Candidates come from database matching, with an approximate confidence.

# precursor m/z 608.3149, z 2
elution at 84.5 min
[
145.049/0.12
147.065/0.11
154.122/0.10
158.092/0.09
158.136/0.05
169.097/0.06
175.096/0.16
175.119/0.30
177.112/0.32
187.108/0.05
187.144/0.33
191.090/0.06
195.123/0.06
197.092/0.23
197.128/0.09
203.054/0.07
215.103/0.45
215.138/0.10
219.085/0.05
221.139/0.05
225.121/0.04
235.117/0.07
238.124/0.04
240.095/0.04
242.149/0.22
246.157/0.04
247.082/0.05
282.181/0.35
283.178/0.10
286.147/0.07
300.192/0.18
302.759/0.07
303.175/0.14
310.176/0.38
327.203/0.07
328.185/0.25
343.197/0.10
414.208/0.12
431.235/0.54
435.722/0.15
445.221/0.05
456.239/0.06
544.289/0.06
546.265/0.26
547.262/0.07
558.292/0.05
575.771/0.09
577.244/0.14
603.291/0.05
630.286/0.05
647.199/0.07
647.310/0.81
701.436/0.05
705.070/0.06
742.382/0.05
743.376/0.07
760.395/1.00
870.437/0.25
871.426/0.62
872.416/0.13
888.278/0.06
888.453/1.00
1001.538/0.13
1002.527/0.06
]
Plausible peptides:
1. [Acetyl]-ATIQLTDQQR (firm)
Mods: acetylation on the N-terminus
Chemical formula: C50H86N16O19
Calculated mass: 1214.6255 Da
Matched intensity: 73%
Source protein: Histone-lysine N-methyltransferase, H3 lysine-9 specific SUVH3 (SUVH3, Q5QD03)
Protein positions: 2-11
Taxon: Chlamydomonas reinhardtii
Marked peaks: 175.119 y1 | 303.175 y2 | 431.235 y3 | 546.265 y4 | 647.310 y5 | 760.395 y6 | 888.453 y7 | 1001.538 y8 | 215.103 b2 | 328.185 b3 | 456.239 b4 | 158.092 y1-NH3 | 286.147 y2-NH3 | 414.208 y3-NH3 | 630.286 y5-NH3 | 742.382 y6-H2O | 743.376 y6-NH3 | 870.437 y7-H2O | 871.426 y7-NH3 | 435.722 y7-H2O++ | 197.092 b2-H2O | 310.176 b3-H2O | 187.108 a2 | 300.192 a3 | 187.144 int. TI-CO | 197.128 int. TI-H2O | 215.138 int. TI | 242.149 int. IQ | 343.197 int. TIQ

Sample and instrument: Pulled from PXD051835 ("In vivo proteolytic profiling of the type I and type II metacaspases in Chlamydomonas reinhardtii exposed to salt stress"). Sampled organism(s): Chlamydomonas reinhardtii. Sample details: material: cells; extract: N-terminal peptides enriched by strong cation exchange; mix: wild type (light label) and metacaspase mutant (heavy label). Digestion protease: trypsin. How were the spectra acquired? On Q Exactive HF, using HCD.